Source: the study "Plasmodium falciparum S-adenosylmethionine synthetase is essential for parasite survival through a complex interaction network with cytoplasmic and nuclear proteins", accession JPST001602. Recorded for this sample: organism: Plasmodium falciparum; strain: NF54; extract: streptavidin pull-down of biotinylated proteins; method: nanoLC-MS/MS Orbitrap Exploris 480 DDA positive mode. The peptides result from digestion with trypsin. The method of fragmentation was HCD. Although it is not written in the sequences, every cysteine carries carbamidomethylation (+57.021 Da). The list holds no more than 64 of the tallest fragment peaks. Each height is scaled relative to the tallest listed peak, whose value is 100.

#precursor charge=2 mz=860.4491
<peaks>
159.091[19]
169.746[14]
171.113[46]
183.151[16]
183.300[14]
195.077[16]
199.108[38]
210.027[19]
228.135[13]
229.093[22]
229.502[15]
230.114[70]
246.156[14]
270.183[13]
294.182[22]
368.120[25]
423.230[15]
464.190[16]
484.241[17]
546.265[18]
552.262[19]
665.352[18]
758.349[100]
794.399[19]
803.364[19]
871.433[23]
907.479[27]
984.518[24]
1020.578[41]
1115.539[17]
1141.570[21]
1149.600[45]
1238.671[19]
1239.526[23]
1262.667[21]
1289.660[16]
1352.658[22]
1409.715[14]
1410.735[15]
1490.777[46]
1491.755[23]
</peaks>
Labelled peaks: {"y2": 294.18, "y3": 423.23, "y4": 552.26, "y5": 665.35, "y6": 794.40, "y7": 907.48, "y8": 1020.58, "y9": 1149.60, "y10": 1262.67, "y12": 1490.78, "b2": 230.11}
Ranking:
- TQNNLEILELEEFK: confident, 99%
Molecular formula: C76H122N18O27 | Theoretical neutral mass: 1718.8727 Da | Error: +6.4 ppm | Cleavages seen: 10 of 13 | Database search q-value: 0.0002 | Precursor neutral mass: 1718.884 Da | Stretches of unproven order: T1-Q2, F13-K14